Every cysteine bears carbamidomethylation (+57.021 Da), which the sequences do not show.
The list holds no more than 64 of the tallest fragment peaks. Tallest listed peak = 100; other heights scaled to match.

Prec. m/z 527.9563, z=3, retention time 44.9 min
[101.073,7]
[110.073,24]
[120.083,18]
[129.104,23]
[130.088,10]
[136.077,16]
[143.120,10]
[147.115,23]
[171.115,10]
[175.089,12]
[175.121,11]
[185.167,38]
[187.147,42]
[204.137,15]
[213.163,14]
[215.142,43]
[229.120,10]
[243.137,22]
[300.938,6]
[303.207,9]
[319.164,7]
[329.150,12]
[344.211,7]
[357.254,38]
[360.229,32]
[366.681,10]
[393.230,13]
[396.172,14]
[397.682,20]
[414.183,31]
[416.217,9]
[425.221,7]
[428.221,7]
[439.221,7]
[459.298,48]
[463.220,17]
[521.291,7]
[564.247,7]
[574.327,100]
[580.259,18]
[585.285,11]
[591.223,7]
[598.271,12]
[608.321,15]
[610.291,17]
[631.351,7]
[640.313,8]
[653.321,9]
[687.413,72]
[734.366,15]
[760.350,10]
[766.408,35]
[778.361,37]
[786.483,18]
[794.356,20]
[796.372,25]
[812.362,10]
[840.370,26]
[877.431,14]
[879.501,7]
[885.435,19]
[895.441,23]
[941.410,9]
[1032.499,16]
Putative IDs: {"EFHPSPTVIDVGGVK": "very high, 99%"}
Modifications: none | Calculated mass: 1580.8199 Da | Error: +17.2 ppm | Backbone bonds with an ion: 9 of 14 | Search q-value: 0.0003 | Organism: Carnobacterium maltaromaticum | Order not shown by the fragments: E1-H3, P4-S5, P6-T7, G13-V14
Peak assignments:
ion	m/z
immonium H	110.073
immonium F	120.083
y1-H2O	129.104
y1-NH3	130.088
y1	147.115
internal-VI-CO	185.167
internal-VI	213.163
internal-ID	229.120
y3	303.207
internal-DVGG	329.150
y7++	344.211
y4	360.229
b3-H2O	396.172
b3	414.183
b8-H2O++	439.221
y5	459.298
y6	574.327
b5-H2O	580.259
b5	598.271
y7	687.413
b7-H2O	778.361
y8	786.483
b7	796.372
b8-H2O	877.431
b8	895.441
Probably co-isolated: LGIQHFGGYSQFAR (3+, m/z 527.61): b2 171.115, y1 175.121, y3 393.230, y4 521.291, y5 608.321, y8 885.435, y9 1032.499

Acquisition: Conditions of this sample: material: bacterial cells; medium: meat simulation medium; time: exponential growth phase. For digestion, trypsin was used. Acquired on Q Exactive HF-X with HCD.